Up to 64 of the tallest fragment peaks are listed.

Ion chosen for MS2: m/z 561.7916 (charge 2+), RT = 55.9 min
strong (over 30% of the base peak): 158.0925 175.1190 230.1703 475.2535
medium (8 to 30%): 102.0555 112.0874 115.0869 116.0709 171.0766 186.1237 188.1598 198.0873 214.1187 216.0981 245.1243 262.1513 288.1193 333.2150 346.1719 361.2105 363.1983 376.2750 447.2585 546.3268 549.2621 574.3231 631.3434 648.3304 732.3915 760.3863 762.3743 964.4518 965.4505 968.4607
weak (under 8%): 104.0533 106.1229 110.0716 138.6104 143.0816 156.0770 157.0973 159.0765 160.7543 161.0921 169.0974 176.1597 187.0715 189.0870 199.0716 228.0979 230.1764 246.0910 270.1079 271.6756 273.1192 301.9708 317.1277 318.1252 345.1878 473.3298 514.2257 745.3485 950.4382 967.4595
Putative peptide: (tmt)-MNVGETSR 0.99
Modifications: a TMT 6/10/11-plex tag on the N-terminus | Theoretical neutral mass: 1121.5702 Da | Precursor error: -1.4 ppm | Explained intensity: 70% | Cleavages seen: 7 of 7 | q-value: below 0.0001 | Protein: FK506-binding protein 59 (Fkbp59, Q9VL78) | Protein positions: 193-200 | Taxon: Drosophila melanogaster | Residues the ladder does not order: none
Peak labels: 102.06 is imm. E; 104.05 is imm. M; 112.09 is imm. R-NH3; 157.10 is int VG; 158.09 is y1-NH3; 159.08 is int GE-CO; 161.09 is int TS-CO; 171.08 is int TS-H2O; 175.12 is y1; 186.12 is int NV-CO; 187.07 is int GE; 189.09 is int TS; 214.12 is int NV; 230.17 is whole tag; 245.12 is y2-NH3; 262.15 is y2; 270.11 is int GET-H2O; 288.12 is int GET; 333.22 is a1; 345.19 is y3-H2O; 346.17 is y3-NH3; 361.21 is b1; 363.20 is y3; 447.26 is a2; 475.25 is b2; 546.33 is a3; 549.26 is y5; 574.32 is b3; 631.34 is b4; 648.33 is y6; 732.39 is a5; 745.35 is y7-NH3; 760.39 is b5; 762.37 is y7

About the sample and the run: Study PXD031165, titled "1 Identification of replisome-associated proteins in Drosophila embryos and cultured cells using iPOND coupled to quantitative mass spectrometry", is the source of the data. The sample was prepared from Drosophila melanogaster. Sample details: material: whole embryos; time: 3-5 h after egg laying (post-MZT); extract: iPOND streptavidin pull-down of EdU-labelled nascent chromatin; multiplexed conditions: EdU pulse and thymidine chase replicates. The sample was digested using trypsin. Ion dissociation was performed by HCD.